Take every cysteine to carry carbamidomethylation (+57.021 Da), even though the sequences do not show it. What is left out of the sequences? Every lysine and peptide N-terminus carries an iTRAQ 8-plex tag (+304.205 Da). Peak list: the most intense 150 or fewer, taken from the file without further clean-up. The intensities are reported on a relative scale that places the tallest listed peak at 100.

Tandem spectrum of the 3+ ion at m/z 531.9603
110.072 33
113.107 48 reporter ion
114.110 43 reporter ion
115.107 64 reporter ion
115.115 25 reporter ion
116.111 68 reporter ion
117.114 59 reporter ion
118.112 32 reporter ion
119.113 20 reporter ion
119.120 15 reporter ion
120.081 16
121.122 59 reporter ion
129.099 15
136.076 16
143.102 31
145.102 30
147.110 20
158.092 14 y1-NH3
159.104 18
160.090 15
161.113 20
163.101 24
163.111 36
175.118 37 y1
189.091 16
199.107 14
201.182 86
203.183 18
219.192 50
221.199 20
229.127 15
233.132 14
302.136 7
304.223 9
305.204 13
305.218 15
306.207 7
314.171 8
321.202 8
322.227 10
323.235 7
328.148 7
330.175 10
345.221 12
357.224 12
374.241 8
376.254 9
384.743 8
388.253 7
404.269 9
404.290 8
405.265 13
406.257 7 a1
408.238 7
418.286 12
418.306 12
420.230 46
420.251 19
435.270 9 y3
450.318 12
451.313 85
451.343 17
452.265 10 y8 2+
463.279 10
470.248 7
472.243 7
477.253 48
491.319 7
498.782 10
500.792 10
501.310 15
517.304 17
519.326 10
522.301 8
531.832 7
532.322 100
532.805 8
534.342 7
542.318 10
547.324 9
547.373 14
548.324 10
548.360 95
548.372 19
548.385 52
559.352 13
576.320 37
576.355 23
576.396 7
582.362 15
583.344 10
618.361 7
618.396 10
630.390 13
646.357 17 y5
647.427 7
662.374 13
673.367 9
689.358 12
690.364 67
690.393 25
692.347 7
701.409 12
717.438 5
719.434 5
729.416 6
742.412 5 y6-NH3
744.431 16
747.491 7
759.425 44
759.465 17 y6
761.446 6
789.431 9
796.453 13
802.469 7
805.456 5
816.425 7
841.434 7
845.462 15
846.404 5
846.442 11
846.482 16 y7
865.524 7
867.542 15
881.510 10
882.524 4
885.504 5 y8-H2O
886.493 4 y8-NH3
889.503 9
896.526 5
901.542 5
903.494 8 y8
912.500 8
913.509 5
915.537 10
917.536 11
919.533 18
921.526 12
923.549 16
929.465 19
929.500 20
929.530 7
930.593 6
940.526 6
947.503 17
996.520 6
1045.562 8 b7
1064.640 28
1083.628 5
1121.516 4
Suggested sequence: EQEGSLPNFLR (probable, 90%)
Mods: only the fixed ones; Molecular formula: C63[13C]7H112N19[15N]O22; Theoretical neutral mass: 1592.8465 Da; Share of listed intensity explained: 22%; Precursor neutral mass: 1592.859 Da; Residues whose order the peaks leave open: E1-E3, F9-L10

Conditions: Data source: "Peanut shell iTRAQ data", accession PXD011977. Sample from Arachis hypogaea. Sample details: run type: fraction series; material: shell; extract: high-pH reversed-phase peptide fraction; itraq channels: mixed treatment conditions. Protein cleavage by trypsin. Recorded on TripleTOF 5600.